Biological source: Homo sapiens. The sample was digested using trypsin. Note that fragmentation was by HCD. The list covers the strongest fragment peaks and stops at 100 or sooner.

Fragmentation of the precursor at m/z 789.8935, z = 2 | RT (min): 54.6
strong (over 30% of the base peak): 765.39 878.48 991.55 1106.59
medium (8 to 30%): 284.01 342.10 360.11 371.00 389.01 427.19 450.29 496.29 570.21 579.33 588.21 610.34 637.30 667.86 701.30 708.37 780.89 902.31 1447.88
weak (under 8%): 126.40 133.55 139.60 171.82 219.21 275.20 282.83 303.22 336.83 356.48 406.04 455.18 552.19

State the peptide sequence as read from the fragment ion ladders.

The precursor, m/z 789.8935 with charge state 2+, has neutral mass 1577.772 Da.

y ions, from the C-terminus, starting at water plus a proton (19.018):
y2 303.22: +284.20 = a gap that could be K + R
y3 450.29: +147.07 = F
y4 579.33: +129.04 = E
y5 708.37: +129.04 = E
y6 765.39: +57.02 = G
y7 878.48: +113.09 = L/I
y8 991.55: +113.07 = L/I
y9 1106.59: +115.04 = D
MH+ exceeds the last y ion by 472.19, corresponding to an open gap

b series, N-terminal end first, starting from the mass of a proton (1.007):
b(n) 360.11: +359.10 = an open gap
b(n) 588.21: +228.10 = a gap that could be D + L/I, or E + V, or M + P, or N + N
b(n) 701.30: +113.09 = L/I

Joining the ladders at b 360.11 and y 1106.59: 113.09 = L/I

Sequence with mass gaps: {359.10}LDLLGEEF{284.20}. L = Leu or Ile.

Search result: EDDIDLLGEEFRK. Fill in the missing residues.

- EDD: calculated 359.096, observed 359.10
- RK: calculated 284.196, observed 284.20
Peptide mass: 1577.757 Da (calculated).

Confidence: 99%
Assignments: 303.22 (y2), 342.10 (b3-H2O), 360.11 (b3), 450.29 (y3), 455.18 (b4-H2O), 496.29 (y8++), 570.21 (b5-H2O), 579.33 (y4), 588.21 (b5), 610.34 (y10++), 667.86 (y11++), 701.30 (b6), 708.37 (y5), 765.39 (y6), 780.89 (precursor-H2O++), 878.48 (y7), 991.55 (y8), 1106.59 (y9)